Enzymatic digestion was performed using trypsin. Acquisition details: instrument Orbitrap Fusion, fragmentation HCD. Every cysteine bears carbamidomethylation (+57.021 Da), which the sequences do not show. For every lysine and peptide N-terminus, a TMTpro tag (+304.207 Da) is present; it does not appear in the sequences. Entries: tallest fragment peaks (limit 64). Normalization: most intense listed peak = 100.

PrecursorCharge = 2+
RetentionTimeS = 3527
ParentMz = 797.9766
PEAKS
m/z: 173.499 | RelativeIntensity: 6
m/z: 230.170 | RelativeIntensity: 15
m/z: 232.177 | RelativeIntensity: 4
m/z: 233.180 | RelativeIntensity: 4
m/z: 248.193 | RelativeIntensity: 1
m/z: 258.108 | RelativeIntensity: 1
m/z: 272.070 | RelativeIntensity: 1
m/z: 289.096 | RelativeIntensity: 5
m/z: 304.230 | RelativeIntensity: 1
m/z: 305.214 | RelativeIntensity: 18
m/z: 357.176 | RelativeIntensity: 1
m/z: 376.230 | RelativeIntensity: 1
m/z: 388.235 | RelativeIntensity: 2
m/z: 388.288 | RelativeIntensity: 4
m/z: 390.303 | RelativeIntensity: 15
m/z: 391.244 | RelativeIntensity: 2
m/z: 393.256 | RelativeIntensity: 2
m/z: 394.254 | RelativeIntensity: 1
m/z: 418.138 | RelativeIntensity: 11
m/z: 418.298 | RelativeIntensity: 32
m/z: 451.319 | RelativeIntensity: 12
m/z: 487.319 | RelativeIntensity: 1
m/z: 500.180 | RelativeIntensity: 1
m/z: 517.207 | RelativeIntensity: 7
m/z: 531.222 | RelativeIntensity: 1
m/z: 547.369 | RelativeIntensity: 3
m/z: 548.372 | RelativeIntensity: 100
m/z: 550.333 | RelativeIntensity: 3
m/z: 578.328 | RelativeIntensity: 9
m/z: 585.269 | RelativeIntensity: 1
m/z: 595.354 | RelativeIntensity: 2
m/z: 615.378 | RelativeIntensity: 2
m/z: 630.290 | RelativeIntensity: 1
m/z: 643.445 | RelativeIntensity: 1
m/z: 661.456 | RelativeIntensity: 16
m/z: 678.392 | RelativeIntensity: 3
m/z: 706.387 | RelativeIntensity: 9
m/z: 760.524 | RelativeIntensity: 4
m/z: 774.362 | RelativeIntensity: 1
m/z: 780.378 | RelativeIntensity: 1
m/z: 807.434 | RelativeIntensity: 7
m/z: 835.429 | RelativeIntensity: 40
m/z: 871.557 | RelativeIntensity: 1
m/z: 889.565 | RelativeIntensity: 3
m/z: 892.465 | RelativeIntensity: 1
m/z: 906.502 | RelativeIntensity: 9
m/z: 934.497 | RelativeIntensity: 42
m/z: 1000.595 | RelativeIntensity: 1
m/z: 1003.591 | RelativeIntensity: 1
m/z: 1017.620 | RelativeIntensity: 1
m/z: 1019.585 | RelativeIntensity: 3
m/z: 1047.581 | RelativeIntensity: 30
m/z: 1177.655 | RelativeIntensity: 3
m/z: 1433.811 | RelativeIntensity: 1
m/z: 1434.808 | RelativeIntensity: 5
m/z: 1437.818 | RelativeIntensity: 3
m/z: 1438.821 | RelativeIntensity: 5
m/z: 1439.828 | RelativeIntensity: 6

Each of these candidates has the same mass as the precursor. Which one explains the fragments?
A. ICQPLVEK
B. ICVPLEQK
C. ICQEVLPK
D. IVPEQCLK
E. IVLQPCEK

It's C: ICQEVLPK.

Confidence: 99%
Ion assignments:
258.108,QE internal
289.096,CQ internal
305.214,whole tag
357.176,QEV internal
390.303,a1
418.138,CQE internal
418.298,b1
451.319,y1
517.207,CQEV internal
548.372,y2
550.333,a2
578.328,b2
643.445,y3-H2O
661.456,y3
678.392,a3
706.387,b3
760.524,y4
807.434,a4
835.429,b4
871.557,y5-H2O
889.565,y5
906.502,a5
934.497,b5
1000.595,y6-NH3
1017.620,y6
1019.585,a6
1047.581,b6
1177.655,y7